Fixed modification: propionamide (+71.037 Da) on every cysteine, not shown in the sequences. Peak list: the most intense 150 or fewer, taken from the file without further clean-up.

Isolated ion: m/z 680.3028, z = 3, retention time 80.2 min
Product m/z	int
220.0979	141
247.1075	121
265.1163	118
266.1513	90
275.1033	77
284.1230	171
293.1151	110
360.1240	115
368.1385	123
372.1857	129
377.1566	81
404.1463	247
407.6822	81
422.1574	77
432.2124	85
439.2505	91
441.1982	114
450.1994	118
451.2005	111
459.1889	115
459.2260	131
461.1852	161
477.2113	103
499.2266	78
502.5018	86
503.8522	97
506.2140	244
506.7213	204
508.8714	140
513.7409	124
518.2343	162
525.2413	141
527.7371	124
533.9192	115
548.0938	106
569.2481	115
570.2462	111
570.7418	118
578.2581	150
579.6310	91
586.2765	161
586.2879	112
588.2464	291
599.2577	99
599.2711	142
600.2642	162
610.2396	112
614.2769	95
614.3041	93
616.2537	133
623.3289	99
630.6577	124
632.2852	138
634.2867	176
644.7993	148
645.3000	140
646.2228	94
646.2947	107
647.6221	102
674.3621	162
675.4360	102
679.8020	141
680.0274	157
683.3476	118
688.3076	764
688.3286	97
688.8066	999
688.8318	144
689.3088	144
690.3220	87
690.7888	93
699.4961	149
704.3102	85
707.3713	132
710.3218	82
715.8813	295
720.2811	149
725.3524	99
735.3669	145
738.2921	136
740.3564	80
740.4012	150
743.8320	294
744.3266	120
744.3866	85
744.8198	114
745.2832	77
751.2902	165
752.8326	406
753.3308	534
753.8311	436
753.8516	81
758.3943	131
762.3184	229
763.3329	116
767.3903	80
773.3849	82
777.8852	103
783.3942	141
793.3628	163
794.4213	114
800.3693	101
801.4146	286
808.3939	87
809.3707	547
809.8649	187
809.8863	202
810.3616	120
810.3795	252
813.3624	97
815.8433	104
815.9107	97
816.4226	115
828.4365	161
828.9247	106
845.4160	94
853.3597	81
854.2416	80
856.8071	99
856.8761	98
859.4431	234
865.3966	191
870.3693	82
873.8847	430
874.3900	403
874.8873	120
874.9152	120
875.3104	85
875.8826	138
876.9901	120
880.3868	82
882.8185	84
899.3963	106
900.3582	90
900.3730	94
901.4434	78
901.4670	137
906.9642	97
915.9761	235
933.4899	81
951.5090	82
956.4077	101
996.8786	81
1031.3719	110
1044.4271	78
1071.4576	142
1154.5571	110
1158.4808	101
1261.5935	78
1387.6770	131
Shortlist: {"EYELESLFEHYCYSR": "99%"}
PTMs: only the fixed ones
Calculated mass: 2037.8778 Da
Precursor error: +4.3 ppm
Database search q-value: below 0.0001
Species: Homo sapiens
Identified fragments: 265.1163 a2, 275.1033 b2-H2O, 293.1151 b2, 404.1463 b3-H2O, 422.1574 b3, 441.1982 y6-H2O²⁺, 450.1994 y6²⁺, 588.2464 y8²⁺, 599.2577 y4, 644.7993 y9²⁺, 645.3000 y9²⁺ M+1, 688.3076 y10²⁺, 688.8066 y10²⁺ M+1, 689.3088 y10²⁺ M+2, 743.8320 y11-H2O²⁺, 745.2832 y5-NH3, 752.8326 y11²⁺, 753.3308 y11²⁺ M+1, 753.8311 y11²⁺ M+2, 762.3184 y5, 800.3693 y12-H2O²⁺, 809.3707 y12²⁺, 809.8649 y12²⁺ M+1, 810.3616 y12²⁺ M+2, 865.3966 y13-NH3²⁺, 873.8847 y13²⁺, 874.3900 y13²⁺ M+1, 874.8873 y13²⁺ M+2, 899.3963 y6, 1158.4808 y8-NH3

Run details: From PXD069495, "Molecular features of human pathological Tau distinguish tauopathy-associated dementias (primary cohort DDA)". The sample originates from Homo sapiens. Recorded for this sample: material: cerebral cortex; clinical group: chronic traumatic encephalopathy; extract: sarkosyl-insoluble fraction. Proteolysis: trypsin. The spectra were recorded on timsTOF Pro.